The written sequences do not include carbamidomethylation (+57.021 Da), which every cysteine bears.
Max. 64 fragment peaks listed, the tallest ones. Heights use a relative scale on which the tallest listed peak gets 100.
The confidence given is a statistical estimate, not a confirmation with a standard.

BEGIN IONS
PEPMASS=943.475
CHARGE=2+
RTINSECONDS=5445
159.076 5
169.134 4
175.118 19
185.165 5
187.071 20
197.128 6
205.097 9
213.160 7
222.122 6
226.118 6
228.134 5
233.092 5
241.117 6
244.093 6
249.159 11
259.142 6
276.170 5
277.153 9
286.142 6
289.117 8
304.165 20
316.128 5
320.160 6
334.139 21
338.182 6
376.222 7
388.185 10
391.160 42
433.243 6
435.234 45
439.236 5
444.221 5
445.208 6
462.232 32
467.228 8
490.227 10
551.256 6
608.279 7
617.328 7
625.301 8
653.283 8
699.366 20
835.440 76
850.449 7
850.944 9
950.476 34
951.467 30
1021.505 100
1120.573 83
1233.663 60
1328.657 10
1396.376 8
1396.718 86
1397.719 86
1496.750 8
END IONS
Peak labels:
159.08: a2
175.12: y1
185.17: internal LV-CO
187.07: b2
205.10: internal FG
213.16: internal LV
244.09: internal ADG
249.16: internal YL-CO
277.15: internal YL
286.14: internal VAD
304.17: internal FGV
316.13: b3-H2O
320.16: internal GVY
334.14: b3
338.18: y2
376.22: internal VYL
391.16: b4
433.24: internal GVYL
435.23: y3
462.23: a5
467.23: y8-NH3(2+)
490.23: b5
617.33: y11(2+)
835.44: y7
850.45: y15(2+)
850.94: y15(2+)+i
950.48: y8
1021.51: y9
1120.57: y10
1233.66: y11
1396.72: y12
1397.72: y12+i
Call: GEFGVYLVADGTNKPYR (confident, 99%)
Chemical formula: C86H128N22O26 | Calculated mass: 1884.9370 Da | Bonds covered: 12 of 16 | From protein: NADH-quinone oxidoreductase subunit D (nuoD, Q5LPR7) | Residues: 347-363 | Taxon: Ruegeria pomeroyi

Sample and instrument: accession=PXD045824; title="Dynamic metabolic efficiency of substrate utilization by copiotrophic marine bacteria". The study's record names Alteromonas macleodii and Ruegeria pomeroyi DSS-3. Sample conditions: strain: DSS-3; material: cells; medium: acetate. The enzyme used for digestion was trypsin. These spectra were measured on Orbitrap Fusion.